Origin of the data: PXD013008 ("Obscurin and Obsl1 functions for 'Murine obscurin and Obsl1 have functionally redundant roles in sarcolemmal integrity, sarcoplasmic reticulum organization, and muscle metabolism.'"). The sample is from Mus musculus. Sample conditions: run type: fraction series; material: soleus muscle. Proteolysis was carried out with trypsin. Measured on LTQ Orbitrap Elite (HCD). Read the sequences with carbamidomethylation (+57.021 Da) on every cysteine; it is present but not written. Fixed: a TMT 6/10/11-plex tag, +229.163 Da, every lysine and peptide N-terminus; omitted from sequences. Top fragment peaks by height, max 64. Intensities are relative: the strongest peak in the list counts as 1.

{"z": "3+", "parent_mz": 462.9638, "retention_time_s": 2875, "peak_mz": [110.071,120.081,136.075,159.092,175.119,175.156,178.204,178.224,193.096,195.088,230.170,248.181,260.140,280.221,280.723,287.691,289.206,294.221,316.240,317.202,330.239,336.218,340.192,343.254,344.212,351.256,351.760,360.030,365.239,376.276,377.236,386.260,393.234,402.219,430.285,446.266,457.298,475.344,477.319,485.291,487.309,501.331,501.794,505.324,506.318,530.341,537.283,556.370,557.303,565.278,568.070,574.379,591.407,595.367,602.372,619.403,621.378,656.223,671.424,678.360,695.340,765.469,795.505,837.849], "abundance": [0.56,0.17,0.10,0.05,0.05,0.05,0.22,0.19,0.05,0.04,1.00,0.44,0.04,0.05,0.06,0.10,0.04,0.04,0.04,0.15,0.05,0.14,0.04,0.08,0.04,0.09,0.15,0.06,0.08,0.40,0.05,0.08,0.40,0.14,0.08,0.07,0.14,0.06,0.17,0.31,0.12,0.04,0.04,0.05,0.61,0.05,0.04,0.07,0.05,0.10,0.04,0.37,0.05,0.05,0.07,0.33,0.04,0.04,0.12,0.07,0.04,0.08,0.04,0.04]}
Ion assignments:
- 376.276: y1
- 477.319: y2
- 574.379: y3
- 287.691: y3^2
- 671.424: y4
- 336.218: y4^2
- 393.234: b1
- 506.318: b2
- 619.403: b3
- 556.370: y3-H2O
- 795.505: b5-H2O
- 365.239: a1
- 591.407: a3
- 136.075: Y immonium
- 230.170: whole tag
Call: YLIPPPTK [99%]
Elemental formula: C62[13C]8H113N11[15N]2O15; Theoretical neutral mass: 1385.8688 Da; Precursor error: +0.5 ppm; Explained intensity: 46%; Bonds covered: 7 of 7; Protein: Tripeptidyl-peptidase 2 (Tpp2, Q64514); Measured neutral mass: 1385.870 Da; Cleavage: one end was not made by the enzyme